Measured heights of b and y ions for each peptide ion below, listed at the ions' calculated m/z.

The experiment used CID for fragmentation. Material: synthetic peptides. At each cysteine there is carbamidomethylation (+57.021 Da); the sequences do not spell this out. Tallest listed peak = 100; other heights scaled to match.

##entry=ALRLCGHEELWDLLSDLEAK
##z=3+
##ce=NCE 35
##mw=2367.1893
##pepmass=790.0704
|m/z|Height|label|
|-----|-----|-----|
|227.660|1|b4 2+|
|288.155|1|y5 2+|
|336.187|1|b6 2+|
|341.230|2|b3|
|347.193|2|y3|
|388.213|1|y7 2+|
|404.716|10|b7 2+|
|454.314|2|b4|
|460.277|12|y4|
|469.237|15|b8 2+|
|502.269|1|y9 2+|
|533.759|56|b9 2+|
|575.304|11|y5|
|590.301|58|b10 2+|
|595.309|1|y10 2+|
|614.344|5|b5|
|651.851|1|y11 2+|
|662.336|40|y6|
|671.366|5|b6|
|683.340|36|b11 2+|
|716.372|2|y12 2+|
|740.854|100|b12 2+|
|775.420|42|y7|
|780.893|3|y13 2+|
|797.396|29|b13 2+|
|808.425|11|b7|
|849.423|2|y14 2+|
|853.938|48|b14 2+|
|877.933|1|y15 2+|
|888.504|36|y8|
|937.467|5|b8|
|954.967|27|b16 2+|
|1003.531|47|y9|
|1066.510|6|b9|
|1149.083|1|y19 2+|
|1179.594|7|b10|
|1189.610|40|y10|
|1302.694|9|y11|
|1365.673|1|b11|
|1431.737|5|y12|
|1480.700|1|b12|
|1560.779|1|y13|
|1593.784|1|b13|
|1706.868|1|b14|
|1754.859|1|y15|

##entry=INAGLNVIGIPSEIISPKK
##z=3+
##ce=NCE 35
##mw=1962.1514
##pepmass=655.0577
|m/z|Height|label|
|-----|-----|-----|
|186.634|1|y3 2+|
|228.134|6|b2|
|230.150|1|y4 2+|
|275.208|1|y2|
|299.171|3|b3|
|343.234|1|y6 2+|
|356.193|2|b4|
|372.261|1|y3|
|407.755|1|y7 2+|
|451.271|1|y8 2+|
|459.293|2|y4|
|469.277|1|b5|
|499.798|11|y9 2+|
|556.340|2|y10 2+|
|572.377|2|y5|
|583.320|1|b6|
|584.850|9|y11 2+|
|641.392|8|y12 2+|
|682.388|1|b7|
|685.461|1|y6|
|690.927|3|y13 2+|
|747.948|33|y14 2+|
|795.472|1|b8|
|804.490|12|y15 2+|
|814.503|1|y7|
|833.001|42|y16 2+|
|852.494|3|b9|
|868.519|100|y17 2+|
|901.535|1|y8|
|909.030|2|b18 2+|
|925.541|30|y18 2+|
|965.578|2|b10|
|998.588|8|y9|
|1062.631|1|b11|
|1111.672|1|y10|
|1149.663|1|b12|
|1168.694|2|y11|
|1278.705|1|b13|
|1281.778|1|y12|
|1380.846|1|y13|
|1391.789|1|b14|
|1494.889|1|y14|
|1591.905|1|b16|

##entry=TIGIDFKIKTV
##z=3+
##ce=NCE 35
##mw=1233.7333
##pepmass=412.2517
|m/z|Height|label|
|-----|-----|-----|
|118.086|1|y1|
|174.118|1|y3 2+|
|215.139|8|b2|
|219.134|1|y2|
|272.160|1|b3|
|347.229|1|y3|
|368.242|11|y6 2+|
|385.245|1|b4|
|388.221|1|b7 2+|
|425.755|1|y7 2+|
|444.763|1|b8 2+|
|460.313|1|y4|
|482.297|1|y8 2+|
|500.271|4|b5|
|508.811|1|b9 2+|
|510.808|100|y9 2+|
|559.334|1|b10 2+|
|567.350|3|y10 2+|
|588.408|1|y5|
|647.340|1|b6|
|735.476|1|y6|
|850.503|1|y7|
|888.519|1|b8|

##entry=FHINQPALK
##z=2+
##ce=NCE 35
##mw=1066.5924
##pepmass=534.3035
|m/z|Height|label|
|-----|-----|-----|
|260.197|2|y2|
|278.676|1|y5 2+|
|285.135|61|b2|
|320.664|1|b5 2+|
|331.234|1|y3|
|369.190|1|b6 2+|
|392.240|1|y7 2+|
|398.219|27|b3|
|404.709|2|b7 2+|
|428.287|15|y4|
|460.769|47|y8 2+|
|461.251|47|b8 2+|
|512.262|4|b4|
|556.345|3|y5|
|640.320|9|b5|
|670.388|44|y6|
|737.373|1|b6|
|783.472|100|y7|
|808.410|5|b7|
|920.531|1|y8|
|921.494|9|b8|

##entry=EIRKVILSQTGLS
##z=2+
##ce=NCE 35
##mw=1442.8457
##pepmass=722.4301
|m/z|Height|label|
|-----|-----|-----|
|219.134|1|y2|
|243.134|1|b2|
|276.155|1|y3|
|370.245|1|b6 2+|
|377.203|10|y4|
|399.235|9|b3|
|426.787|2|b7 2+|
|470.303|10|b8 2+|
|505.262|7|y5|
|523.316|2|y10 2+|
|527.330|12|b4|
|534.332|13|b9 2+|
|584.856|12|b10 2+|
|592.294|18|y6|
|601.367|10|y11 2+|
|613.367|34|b11 2+|
|626.398|36|b5|
|657.909|58|y12 2+|
|669.909|100|b12 2+|
|705.378|21|y7|
|739.482|48|b6|
|818.462|10|y8|
|852.567|100|b7|
|917.530|2|y9|
|939.599|19|b8|
|1045.625|6|y10|
|1067.657|32|b9|
|1168.705|3|b10|
|1201.726|2|y11|
|1225.726|6|b11|
|1314.810|1|y12|
|1338.810|1|b12|

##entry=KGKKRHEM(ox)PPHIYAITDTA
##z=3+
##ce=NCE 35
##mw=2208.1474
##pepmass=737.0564
|m/z|Height|label|
|-----|-----|-----|
|306.130|1|y3|
|314.219|1|b3|
|368.240|1|b6 2+|
|407.177|2|y4|
|432.762|2|b7 2+|
|442.314|1|b4|
|506.279|6|b8 2+|
|520.261|2|y5|
|551.282|2|y10 2+|
|554.806|3|b9 2+|
|591.298|3|y6|
|598.415|3|b5|
|603.332|1|b10 2+|
|673.326|96|y12 2+|
|728.404|21|b12 2+|
|754.362|2|y7|
|806.377|1|y14 2+|
|809.935|22|b13 2+|
|845.454|27|b14 2+|
|864.516|1|b7|
|867.446|2|y8|
|884.428|1|y15 2+|
|901.996|100|b15 2+|
|948.475|2|y16 2+|
|952.520|27|b16 2+|
|1004.505|1|y9|
|1010.033|59|b17 2+|
|1011.552|15|b8|
|1012.523|7|y17 2+|
|1041.033|11|y18 2+|
|1060.557|3|b18 2+|
|1101.557|1|y10|
|1108.604|1|b9|
|1198.610|2|y11|
|1205.657|1|b10|
|1345.646|1|y12|
|1455.800|1|b12|
|1474.688|1|y13|
|1611.747|1|y14|

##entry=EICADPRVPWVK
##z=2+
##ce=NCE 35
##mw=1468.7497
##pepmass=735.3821
|m/z|Height|label|
|-----|-----|-----|
|243.134|1|b2|
|246.181|1|y2|
|403.165|2|b3|
|432.261|1|y3|
|441.271|21|y7 2+|
|471.229|1|b8 2+|
|474.202|1|b4|
|498.785|1|y8 2+|
|519.755|1|b9 2+|
|529.313|9|y4|
|534.303|1|y9 2+|
|589.229|15|b5|
|612.795|2|b10 2+|
|614.319|12|y10 2+|
|628.382|2|y5|
|662.329|4|b11 2+|
|670.861|8|y11 2+|
|686.281|1|b6|
|784.483|1|y6|
|842.383|2|b7|
|881.536|100|y7|
|941.451|9|b8|
|996.562|2|y8|
|1038.504|1|b9|
|1067.600|2|y9|
|1224.583|5|b10|
|1227.630|3|y10|
|1323.651|7|b11|
|1340.714|1|y11|

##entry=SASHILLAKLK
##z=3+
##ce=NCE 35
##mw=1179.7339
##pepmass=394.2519
|m/z|Height|label|
|-----|-----|-----|
|147.113|3|y1|
|159.076|13|b2|
|192.087|1|b4 2+|
|194.650|1|y3 2+|
|230.168|3|y4 2+|
|246.108|1|b3|
|248.629|2|b5 2+|
|260.197|3|y2|
|286.710|8|y5 2+|
|305.171|6|b6 2+|
|343.252|3|y6 2+|
|361.713|3|b7 2+|
|383.167|7|b4|
|388.292|25|y3|
|397.232|1|b8 2+|
|399.794|1|y7 2+|
|459.329|25|y4|
|461.279|2|b9 2+|
|468.324|12|y8 2+|
|496.251|7|b5|
|511.840|100|y9 2+|
|517.821|6|b10 2+|
|547.358|21|y10 2+|
|572.413|20|y5|
|609.336|9|b6|
|685.497|4|y6|
|722.420|1|b7|
|793.457|1|b8|
|798.581|3|y7|
|921.552|1|b9|
|935.640|1|y8|

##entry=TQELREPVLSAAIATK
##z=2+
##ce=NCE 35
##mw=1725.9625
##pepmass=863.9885
|m/z|Height|label|
|-----|-----|-----|
|248.160|7|y2|
|319.198|32|y3|
|359.156|5|b3|
|432.282|21|y4|
|437.274|3|y9 2+|
|472.240|4|b4|
|477.256|3|b8 2+|
|503.319|31|y5|
|533.798|15|b9 2+|
|550.322|5|y11 2+|
|574.356|17|y6|
|577.314|18|b10 2+|
|612.833|36|b11 2+|
|628.341|30|b5|
|628.372|30|y12 2+|
|648.351|100|b12 2+|
|661.388|36|y7|
|684.914|87|y13 2+|
|704.893|16|b13 2+|
|740.412|23|b14 2+|
|749.435|20|y14 2+|
|757.384|56|b6|
|774.472|25|y8|
|790.936|19|b15 2+|
|813.465|11|y15 2+|
|873.540|2|y9|
|953.505|42|b8|
|970.593|44|y10|
|1066.589|64|b9|
|1099.636|22|y11|
|1153.621|25|b10|
|1224.658|39|b11|
|1255.737|5|y12|
|1295.695|89|b12|
|1368.821|6|y13|
|1408.779|93|b13|
|1479.817|80|b14|
|1497.864|5|y14|
|1580.864|27|b15|

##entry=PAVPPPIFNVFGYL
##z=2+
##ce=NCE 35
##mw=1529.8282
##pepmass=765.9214
|m/z|Height|label|
|-----|-----|-----|
|268.166|23|b3|
|295.165|1|y2|
|352.187|1|y3|
|365.218|1|b4|
|462.271|1|b5|
|499.255|3|y4|
|559.324|1|b6|
|598.324|1|y5|
|672.408|4|b7|
|712.366|4|y6|
|819.476|5|b8|
|859.435|3|y7|
|933.519|1|b9|
|972.519|1|y8|
|1032.588|7|b10|
|1069.572|1|y9|
|1166.625|1|y10|
|1179.656|4|b11|
|1236.678|8|b12|
|1263.677|100|y11|
|1362.746|1|y12|
|1399.741|1|b13|